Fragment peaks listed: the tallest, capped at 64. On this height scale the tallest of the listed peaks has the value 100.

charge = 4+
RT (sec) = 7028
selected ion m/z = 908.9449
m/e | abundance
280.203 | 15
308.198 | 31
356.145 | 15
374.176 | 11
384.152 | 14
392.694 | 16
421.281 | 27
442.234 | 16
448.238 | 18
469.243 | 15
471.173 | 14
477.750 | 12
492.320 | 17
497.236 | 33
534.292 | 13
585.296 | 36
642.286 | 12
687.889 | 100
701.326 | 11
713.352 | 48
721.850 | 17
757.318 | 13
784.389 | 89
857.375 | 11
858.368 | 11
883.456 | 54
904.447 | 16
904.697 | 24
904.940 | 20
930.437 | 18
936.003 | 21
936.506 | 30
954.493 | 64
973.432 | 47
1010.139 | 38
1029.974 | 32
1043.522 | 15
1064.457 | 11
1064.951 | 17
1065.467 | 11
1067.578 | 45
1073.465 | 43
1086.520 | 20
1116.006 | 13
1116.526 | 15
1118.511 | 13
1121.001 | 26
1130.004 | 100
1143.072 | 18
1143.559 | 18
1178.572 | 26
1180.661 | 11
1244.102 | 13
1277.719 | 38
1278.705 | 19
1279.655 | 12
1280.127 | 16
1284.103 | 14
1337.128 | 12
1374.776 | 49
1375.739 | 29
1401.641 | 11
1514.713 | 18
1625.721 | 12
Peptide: ELDFHDTFLAADYSHPGDNIPPILAVAQHC(cam)LR - near certain
Molecular formula: C163H242N44O49S
Calculated mass: 3631.7518 Da
Matched intensity: 71%
Cleavages seen: 18 of 31
Source protein: 2-methylcitrate dehydratase (Pden_1348, A1B1Q8)
Location: 109-140
Species: Paracoccus denitrificans
Neutral mass: 3631.750 Da
Residues whose order the peaks leave open: E1-F4, F8-L9, A10-S14, P16-N19, C30-R32
Fragment assignments: 308.198 -> int IPP | 384.152 -> int PGDN | 392.694 -> y6^2 | 421.281 -> int IPPI | 442.234 -> y7^2 | 448.238 -> y3 | 469.243 -> y8-NH3^2 | 477.750 -> y8^2 | 492.320 -> int PPILA | 497.236 -> int PGDNI | 534.292 -> y9^2 | 585.296 -> y4 | 642.286 -> b5 | 687.889 -> y12^2 | 713.352 -> y5 | 757.318 -> b6 | 784.389 -> y6 | 858.368 -> b7 | 883.456 -> y7 | 904.447 -> parent-H2O^4 | 904.697 -> parent-NH3^4 | 904.940 -> parent-NH3^4 iso1 | 936.003 -> y17^2 | 936.506 -> y17^2 iso1 | 954.493 -> y8 | 1043.522 -> y28^3 | 1064.457 -> b19-H2O^2 | 1064.951 -> b19-NH3^2 | 1067.578 -> y9 | 1073.465 -> b19^2 | 1118.511 -> b9 | 1121.001 -> b20-H2O^2 | 1130.004 -> b20^2 | 1178.572 -> y21-NH3^2 | 1180.661 -> y10 | 1277.719 -> y11 | 1374.776 -> y12 | 1625.721 -> b14

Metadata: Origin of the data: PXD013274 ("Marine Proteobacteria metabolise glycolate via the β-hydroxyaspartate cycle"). This sample is of Paracoccus denitrificans PD1222 origin. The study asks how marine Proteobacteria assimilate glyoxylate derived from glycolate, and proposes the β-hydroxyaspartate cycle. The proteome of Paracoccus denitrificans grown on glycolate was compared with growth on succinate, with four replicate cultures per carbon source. Experimental condition: strain: PD1222; material: cells; time: mid-exponential phase; extract: SDS lysate, tryptic peptides (SP3). The digesting enzyme was trypsin. Instrument for these spectra: Q Exactive.